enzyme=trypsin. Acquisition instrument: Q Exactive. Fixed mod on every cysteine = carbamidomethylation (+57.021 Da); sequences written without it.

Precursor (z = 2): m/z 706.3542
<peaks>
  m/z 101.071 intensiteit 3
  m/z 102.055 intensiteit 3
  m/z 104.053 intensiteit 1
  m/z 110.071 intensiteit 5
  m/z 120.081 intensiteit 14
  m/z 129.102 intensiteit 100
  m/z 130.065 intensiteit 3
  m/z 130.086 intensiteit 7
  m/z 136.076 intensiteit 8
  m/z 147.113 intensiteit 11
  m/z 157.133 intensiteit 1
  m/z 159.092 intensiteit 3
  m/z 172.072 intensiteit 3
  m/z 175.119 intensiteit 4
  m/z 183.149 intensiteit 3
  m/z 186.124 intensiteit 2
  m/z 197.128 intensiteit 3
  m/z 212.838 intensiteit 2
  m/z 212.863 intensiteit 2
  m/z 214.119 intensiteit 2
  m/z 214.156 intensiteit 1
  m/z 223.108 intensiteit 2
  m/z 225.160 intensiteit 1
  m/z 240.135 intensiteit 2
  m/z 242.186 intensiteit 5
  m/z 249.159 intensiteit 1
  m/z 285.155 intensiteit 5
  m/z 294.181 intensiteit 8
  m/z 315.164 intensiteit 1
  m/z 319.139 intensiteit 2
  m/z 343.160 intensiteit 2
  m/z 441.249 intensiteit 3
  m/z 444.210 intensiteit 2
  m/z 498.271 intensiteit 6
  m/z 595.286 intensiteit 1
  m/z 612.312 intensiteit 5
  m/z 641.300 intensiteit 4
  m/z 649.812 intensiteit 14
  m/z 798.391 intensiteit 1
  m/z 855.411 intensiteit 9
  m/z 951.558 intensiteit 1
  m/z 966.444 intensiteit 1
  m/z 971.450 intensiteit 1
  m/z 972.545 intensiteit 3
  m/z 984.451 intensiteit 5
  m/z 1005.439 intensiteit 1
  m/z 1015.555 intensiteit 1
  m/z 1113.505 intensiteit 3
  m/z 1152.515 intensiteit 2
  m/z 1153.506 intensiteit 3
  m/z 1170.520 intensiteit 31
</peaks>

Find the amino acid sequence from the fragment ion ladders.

From precursor m/z 706.3542 and charge 2+, the neutral mass comes to 1410.694 Da.

y series, read from the C-terminus, starting from water plus a proton (19.018):
y1 147.113: +128.095 = K
y2 294.181: +147.068 = F
y3 441.249: +147.068 = F
y4 498.271: +57.022 = G
y5 612.312: +114.041 = N
y6 798.391: +186.079 = W
y7 855.411: +57.020 = G
y8 984.451: +129.040 = E
y9 1113.505: +129.054 = E
y10 1170.520: +57.015 = G
The gap from the last y ion to the whole peptide (MH+) is 241.18, which corresponds to a gap that may be K + L/I (this step gives no order)

b-ion ladder, read starting at the N-terminus, from a single proton (1.007):
b2 242.186: +241.179 = a gap that may be K + L/I (this step gives no order)
b 971.450: +729.264 = a stretch that the mass alone does not identify
Step from the last b ion to MH+ less water: 422.24 = a stretch that the mass alone does not identify

Combined: {241.179}GEEGWNGFFK. These steps give only the mass of each gap.

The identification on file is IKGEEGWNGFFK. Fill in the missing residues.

IK accounts for the 241.179 gap (calc. 241.179).
Its calculated mass is 1410.693 Da, and the precursor gives 1410.694.

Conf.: firm, 99%
Fragment assignments:
* 102.055 = immonium E
* 120.081 = immonium F
* 129.102 = y1-H2O+
* 130.086 = y1-NH3+
* 147.113 = y1+
* 159.092 = immonium W
* 172.072 = int. NG
* 186.124 = int. KG
* 225.160 = b2-NH3+
* 242.186 = b2+
* 294.181 = y2+
* 315.164 = int. KGE
* 319.139 = int. NGF
* 441.249 = y3+
* 444.210 = int. KGEE
* 498.271 = y4+
* 595.286 = y5-NH3+
* 612.312 = y5+
* 641.300 = y11-NH3++
* 649.812 = y11++
* 798.391 = y6+
* 855.411 = y7+
* 966.444 = y8-H2O+
* 971.450 = b9+
* 984.451 = y8+
* 1113.505 = y9+
* 1152.515 = y10-H2O+
* 1153.506 = y10-NH3+
* 1170.520 = y10+